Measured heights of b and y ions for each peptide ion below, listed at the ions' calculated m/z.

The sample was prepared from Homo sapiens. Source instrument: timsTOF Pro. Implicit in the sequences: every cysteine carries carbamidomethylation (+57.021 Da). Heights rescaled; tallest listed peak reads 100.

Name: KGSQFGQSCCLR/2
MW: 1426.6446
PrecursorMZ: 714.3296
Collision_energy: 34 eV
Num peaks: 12
273.156 35 b3
401.214 30 b4
448.234 77 y3
548.283 87 b5
605.304 61 b6
608.264 57 y4
695.296 33 y5
733.363 64 b7
823.355 88 y6
880.376 100 y7
1027.445 70 y8
1155.503 16 y9

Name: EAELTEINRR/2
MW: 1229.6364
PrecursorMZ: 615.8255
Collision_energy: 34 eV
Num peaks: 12
330.130 100 b3
443.214 82 b4
445.263 13 y3
544.261 33 b5
558.347 67 y4
673.304 67 b6
687.390 94 y5
788.437 34 y6
901.521 57 y7
1030.564 37 y8
1056.532 32 b9
1101.601 12 y9

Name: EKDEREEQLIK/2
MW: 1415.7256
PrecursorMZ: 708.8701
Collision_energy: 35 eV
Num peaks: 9
260.197 45 y2
373.172 100 b3
501.340 21 y4
787.358 45 b6
916.401 19 b7
1044.459 49 b8
1044.568 70 y8
1157.543 47 b9
1270.627 21 b10